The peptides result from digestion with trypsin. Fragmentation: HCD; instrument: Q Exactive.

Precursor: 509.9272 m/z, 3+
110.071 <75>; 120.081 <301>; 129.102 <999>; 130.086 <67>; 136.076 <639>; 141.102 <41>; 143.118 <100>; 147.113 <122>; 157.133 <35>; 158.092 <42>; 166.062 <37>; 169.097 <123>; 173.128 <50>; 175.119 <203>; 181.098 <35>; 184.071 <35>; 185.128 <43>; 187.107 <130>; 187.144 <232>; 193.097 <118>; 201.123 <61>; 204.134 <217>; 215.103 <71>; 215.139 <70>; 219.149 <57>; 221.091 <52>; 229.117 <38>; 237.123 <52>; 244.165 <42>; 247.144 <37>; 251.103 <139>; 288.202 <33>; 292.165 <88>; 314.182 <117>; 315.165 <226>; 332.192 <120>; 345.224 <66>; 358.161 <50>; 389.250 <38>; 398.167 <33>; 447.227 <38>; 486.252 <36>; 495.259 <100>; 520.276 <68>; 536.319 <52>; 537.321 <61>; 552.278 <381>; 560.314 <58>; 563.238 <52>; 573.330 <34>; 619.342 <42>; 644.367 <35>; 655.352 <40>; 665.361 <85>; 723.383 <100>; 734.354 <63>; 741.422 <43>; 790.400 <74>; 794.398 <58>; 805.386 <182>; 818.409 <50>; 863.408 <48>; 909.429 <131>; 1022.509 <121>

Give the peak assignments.
y1-H2O (129.102), y1-NH3 (130.086), Y immonium (136.076), y1 (147.113), a2 (187.107), y2 (204.134), b2 (215.103), y3-H2O (314.182), y3-NH3 (315.165), y3 (332.192), int. IDE (358.161), int. KIDE (486.252), y4 (495.259), int. DYKI (520.276), y5 (552.278), b5 (619.342), y6 (665.361), y7 (794.398), b7 (863.408), y8 (909.429), y9 (1022.509)

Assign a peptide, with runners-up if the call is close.
* VDYKIDEIGYQGK - very strong

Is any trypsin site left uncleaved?
1 (after K4).

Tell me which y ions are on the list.
y1, y2, y3, y4, y5, y6, y7, y8 and y9.

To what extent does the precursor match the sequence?
The calculated m/z is 509.9278, so the error is -1.2 ppm.